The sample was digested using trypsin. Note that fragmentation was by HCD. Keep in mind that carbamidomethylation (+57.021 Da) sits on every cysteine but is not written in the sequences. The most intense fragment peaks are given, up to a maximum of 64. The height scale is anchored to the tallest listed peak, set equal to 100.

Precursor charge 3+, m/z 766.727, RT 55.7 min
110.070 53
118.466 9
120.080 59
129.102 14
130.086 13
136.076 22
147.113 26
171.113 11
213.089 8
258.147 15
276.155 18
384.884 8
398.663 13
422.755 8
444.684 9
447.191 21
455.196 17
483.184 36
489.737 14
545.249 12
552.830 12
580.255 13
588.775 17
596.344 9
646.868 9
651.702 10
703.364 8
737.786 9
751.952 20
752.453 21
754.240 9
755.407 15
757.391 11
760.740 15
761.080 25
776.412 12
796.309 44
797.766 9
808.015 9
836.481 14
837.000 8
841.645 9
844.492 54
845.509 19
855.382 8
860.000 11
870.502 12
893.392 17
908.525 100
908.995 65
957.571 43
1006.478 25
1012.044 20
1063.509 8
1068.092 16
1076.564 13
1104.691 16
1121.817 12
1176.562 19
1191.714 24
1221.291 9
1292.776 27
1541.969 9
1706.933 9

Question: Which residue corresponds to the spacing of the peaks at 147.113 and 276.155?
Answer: Taking the difference yields 129.042, in agreement with glutamate (E), residue mass 129.043.

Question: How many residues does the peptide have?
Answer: A total of 20 residues.

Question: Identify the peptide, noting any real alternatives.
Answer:
- (ac)-DTSHPTDPLTSFLGLRLEEK	99%

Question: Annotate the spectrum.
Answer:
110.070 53 imm(H)
118.466 9 unassigned
120.080 59 imm(F)
129.102 14 y1-H2O
130.086 13 y1-NH3
136.076 22 unassigned
147.113 26 y1
171.113 11 unassigned
213.089 8 unassigned
258.147 15 y2-H2O
276.155 18 y2
384.884 8 unassigned
398.663 13 b7^2
422.755 8 y7^2
444.684 9 unassigned
447.191 21 b8^2
455.196 17 unassigned
483.184 36 b4
489.737 14 unassigned
545.249 12 b10-H2O^2
552.830 12 y9^2
580.255 13 unassigned
588.775 17 b11-H2O^2
596.344 9 y10^2
646.868 9 y11^2
651.702 10 unassigned
703.364 8 unassigned
737.786 9 unassigned
751.952 20 unassigned
752.453 21 unassigned
754.240 9 unassigned
755.407 15 unassigned
757.391 11 unassigned
760.740 15 precursor-H2O^3
761.080 25 precursor-H2O^3 M+1
776.412 12 unassigned
796.309 44 b7
797.766 9 unassigned
808.015 9 unassigned
836.481 14 unassigned
837.000 8 unassigned
841.645 9 unassigned
844.492 54 y7
845.509 19 unassigned
855.382 8 unassigned
860.000 11 unassigned
870.502 12 unassigned
893.392 17 unassigned
908.525 100 unassigned
908.995 65 unassigned
957.571 43 y8
1006.478 25 unassigned
1012.044 20 y18-NH3^2
1063.509 8 unassigned
1068.092 16 unassigned
1076.564 13 unassigned
1104.691 16 unassigned
1121.817 12 unassigned
1176.562 19 unassigned
1191.714 24 unassigned
1221.291 9 unassigned
1292.776 27 unassigned
1541.969 9 unassigned
1706.933 9 unassigned

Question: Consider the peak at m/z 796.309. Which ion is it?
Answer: The peak at m/z 796.309 belongs to b7, i.e. the first 7 residues (DTSHPTD), charge 1+.

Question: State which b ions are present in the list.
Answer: b4, b7 and b8.

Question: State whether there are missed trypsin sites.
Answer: The number of missed sites is 1: after R16.